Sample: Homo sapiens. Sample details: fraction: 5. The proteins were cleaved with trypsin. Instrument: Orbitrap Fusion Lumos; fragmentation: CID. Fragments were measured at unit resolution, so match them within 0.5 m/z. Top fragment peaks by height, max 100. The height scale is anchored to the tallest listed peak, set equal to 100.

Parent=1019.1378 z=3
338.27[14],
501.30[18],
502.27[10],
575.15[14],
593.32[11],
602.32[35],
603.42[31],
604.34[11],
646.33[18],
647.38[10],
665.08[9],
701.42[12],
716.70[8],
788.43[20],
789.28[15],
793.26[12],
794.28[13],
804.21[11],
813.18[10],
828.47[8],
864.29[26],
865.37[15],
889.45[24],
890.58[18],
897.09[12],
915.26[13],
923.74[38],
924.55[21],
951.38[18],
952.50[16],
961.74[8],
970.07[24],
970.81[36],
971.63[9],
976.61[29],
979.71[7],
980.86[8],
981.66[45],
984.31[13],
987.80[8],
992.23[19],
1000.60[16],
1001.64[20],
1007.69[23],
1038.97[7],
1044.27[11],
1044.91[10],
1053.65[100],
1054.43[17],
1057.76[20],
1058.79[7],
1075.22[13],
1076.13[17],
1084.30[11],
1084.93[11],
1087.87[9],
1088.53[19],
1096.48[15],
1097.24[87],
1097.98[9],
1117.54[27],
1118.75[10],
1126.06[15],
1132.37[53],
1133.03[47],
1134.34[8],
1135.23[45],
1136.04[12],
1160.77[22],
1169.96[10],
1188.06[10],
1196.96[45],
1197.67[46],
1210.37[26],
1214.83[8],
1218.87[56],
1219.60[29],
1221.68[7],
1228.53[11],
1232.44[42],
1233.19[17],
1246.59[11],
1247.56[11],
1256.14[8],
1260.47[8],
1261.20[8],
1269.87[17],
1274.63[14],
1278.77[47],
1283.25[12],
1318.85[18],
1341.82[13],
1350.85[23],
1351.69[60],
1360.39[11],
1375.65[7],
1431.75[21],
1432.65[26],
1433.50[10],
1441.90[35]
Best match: [Acetyl]-SGSM[Oxidation]ATAEASGSDGK[TMT6plex]GQEVETSVTYYR, probability 99%
Monoisotopic mass: 3054.3927 Da
Matched intensity: 25%
From protein: Cytochrome b5 type B (CYB5B, O43169)
Location: 2-28
Protein's organism: Homo sapiens
Neutral mass: 3054.392 Da
Peak identities: 1132.37 = y19^2+, 1196.96 = y20^2+, 1232.44 = y21^2+, 923.74 = y14^2+, 602.32 = y4, 1117.54 = y9, 1210.37 = b13, 864.29 = b9, 970.07 = b18^2+, 889.45 = y7, 1431.75 = y12, 788.43 = y6, 951.38 = b10, 501.30 = y3, 865.37 = b9 iso1, 1096.48 = y18^2+, 338.27 = y2, 793.26 = b8, 701.42 = y5, 1246.59 = y10, 1228.53 = y10-H2O, 716.70 = y12^2+